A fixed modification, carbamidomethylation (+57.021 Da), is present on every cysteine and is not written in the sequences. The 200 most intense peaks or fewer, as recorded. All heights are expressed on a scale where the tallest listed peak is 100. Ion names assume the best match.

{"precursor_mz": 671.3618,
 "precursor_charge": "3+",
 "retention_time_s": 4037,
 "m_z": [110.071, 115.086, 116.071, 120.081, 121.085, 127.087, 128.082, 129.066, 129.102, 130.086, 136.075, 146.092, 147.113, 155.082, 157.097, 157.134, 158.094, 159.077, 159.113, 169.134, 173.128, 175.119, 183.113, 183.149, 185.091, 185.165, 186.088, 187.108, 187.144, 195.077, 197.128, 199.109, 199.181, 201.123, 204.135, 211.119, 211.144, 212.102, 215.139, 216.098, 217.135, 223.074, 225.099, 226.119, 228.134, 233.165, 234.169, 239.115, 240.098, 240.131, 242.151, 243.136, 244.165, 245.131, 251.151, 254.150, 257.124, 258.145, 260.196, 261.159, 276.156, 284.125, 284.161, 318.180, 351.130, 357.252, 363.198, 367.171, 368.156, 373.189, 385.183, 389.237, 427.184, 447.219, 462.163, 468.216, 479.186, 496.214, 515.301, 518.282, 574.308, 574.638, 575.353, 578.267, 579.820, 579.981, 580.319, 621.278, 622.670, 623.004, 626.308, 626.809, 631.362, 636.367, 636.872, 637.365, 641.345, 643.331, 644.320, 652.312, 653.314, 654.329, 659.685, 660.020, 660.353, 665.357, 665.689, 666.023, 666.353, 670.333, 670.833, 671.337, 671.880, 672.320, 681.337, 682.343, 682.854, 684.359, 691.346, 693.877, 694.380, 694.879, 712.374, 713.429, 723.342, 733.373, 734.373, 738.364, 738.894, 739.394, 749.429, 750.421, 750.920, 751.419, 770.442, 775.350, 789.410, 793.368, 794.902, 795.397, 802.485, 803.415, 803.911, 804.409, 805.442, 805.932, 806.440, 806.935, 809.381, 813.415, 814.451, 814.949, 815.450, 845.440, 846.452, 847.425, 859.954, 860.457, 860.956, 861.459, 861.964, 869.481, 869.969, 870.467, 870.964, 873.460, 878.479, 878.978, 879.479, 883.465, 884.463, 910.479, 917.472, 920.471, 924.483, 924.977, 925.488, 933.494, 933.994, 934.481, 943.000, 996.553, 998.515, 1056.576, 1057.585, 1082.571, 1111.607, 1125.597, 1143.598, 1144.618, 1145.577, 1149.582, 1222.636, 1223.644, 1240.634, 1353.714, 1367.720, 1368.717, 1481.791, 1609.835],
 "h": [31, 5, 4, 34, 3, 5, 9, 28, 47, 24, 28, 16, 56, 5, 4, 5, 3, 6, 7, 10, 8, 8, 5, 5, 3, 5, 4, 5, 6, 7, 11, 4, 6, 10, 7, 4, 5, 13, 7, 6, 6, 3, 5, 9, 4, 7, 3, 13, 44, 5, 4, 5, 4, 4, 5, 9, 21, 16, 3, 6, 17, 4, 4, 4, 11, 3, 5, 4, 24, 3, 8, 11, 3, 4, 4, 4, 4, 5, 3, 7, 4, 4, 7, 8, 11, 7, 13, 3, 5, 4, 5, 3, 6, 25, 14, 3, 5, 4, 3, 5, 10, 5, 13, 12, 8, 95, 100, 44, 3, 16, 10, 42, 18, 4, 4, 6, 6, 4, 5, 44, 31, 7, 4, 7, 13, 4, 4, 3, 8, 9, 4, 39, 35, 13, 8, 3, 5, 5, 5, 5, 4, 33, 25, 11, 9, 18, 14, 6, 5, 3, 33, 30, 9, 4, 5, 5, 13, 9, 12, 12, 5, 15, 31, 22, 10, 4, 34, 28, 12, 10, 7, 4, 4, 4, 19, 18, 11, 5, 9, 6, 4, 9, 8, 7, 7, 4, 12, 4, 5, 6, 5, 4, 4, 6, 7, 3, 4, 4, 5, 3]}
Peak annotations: 147.113 is y1; 276.156 is y2; 389.237 is y3; 518.282 is y4; 631.362 is y5; 515.301 is y8(2+); 579.820 is y9(2+); 636.367 is y10(2+); 693.877 is y11(2+); 750.421 is y12(2+); 814.451 is y13(2+); 878.479 is y14(2+); 257.124 is b2; 385.183 is b3; 691.346 is b11(2+); 933.494 is b15(2+); 129.102 is y1-18; 130.086 is y1-17; 258.145 is y2-18; 805.442 is y13-18(2+); 805.932 is y13-17(2+); 869.481 is y14-18(2+); 869.969 is y14-17(2+); 933.994 is y15-17(2+); 239.115 is b2-18; 240.098 is b2-17; 367.171 is b3-18; 368.156 is b3-17; 496.214 is b4-17; 723.342 is b6-18; 626.308 is b10-17(2+); 682.343 is b11-18(2+); 682.854 is b11-17(2+); 738.894 is b12-18(2+); 739.394 is b12-17(2+); 803.415 is b13-18(2+); 859.954 is b14-18(2+); 924.483 is b15-18(2+); 665.357 is prec-18(3+); 215.139 is internal LE-28; 242.151 is internal QL; 243.136 is internal LE; 580.319 is y9(2+) isotope; 626.809 is b10-17(2+) isotope; 636.872 is y10(2+) isotope; 665.689 is prec-18(3+) isotope; 666.023 is prec-18(3+) 2nd isotope; 666.353 is prec-18(3+) 3rd isotope; 694.380 is y11(2+) isotope; 694.879 is y11(2+) 2nd isotope; 750.920 is y12(2+) isotope; 751.419 is y12(2+) 2nd isotope; 803.911 is b13-18(2+) isotope; 804.409 is b13-18(2+) 2nd isotope; 806.440 is y13-17(2+) isotope; 806.935 is y13-17(2+) 2nd isotope; 814.949 is y13(2+) isotope; 815.450 is y13(2+) 2nd isotope; 860.457 is b14-18(2+) isotope; 860.956 is b14-18(2+) 2nd isotope; 861.459 is b14-18(2+) 3rd isotope; 870.467 is y14-17(2+) isotope; 870.964 is y14-17(2+) 2nd isotope; 878.978 is y14(2+) isotope; 879.479 is y14(2+) 2nd isotope; 924.977 is b15-18(2+) isotope
Best match: QQQQLDLERELLELEK
Confidence: almost certain
Calculated monoisotopic mass: 2011.0586 Da
Share of listed intensity explained: 58%
Bonds covered: 12 of 15

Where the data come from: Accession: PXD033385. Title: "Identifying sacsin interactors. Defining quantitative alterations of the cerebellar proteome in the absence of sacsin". Organisms in this study: Homo sapiens and Mus musculus. The study asks what sacsin, the protein lost in the neurodegenerative ataxia ARSACS, does in neurons. Endogenous sacsin was immunoprecipitated from SH-SY5Y cells differentiated into neurons, with SACS knockout cells as the negative control, to find its interactors. Label-free proteomics compared cerebella of 5-month-old Sacs knockout and wild-type mice (3 each, each injected twice). Recorded for this sample: strain: C57BL/6; material: cerebellum; genotype: wild type; extract: whole tissue lysate (8 M urea); method: Orbitrap Exploris 480. The proteins underwent trypsin digestion. Fragmentation = HCD.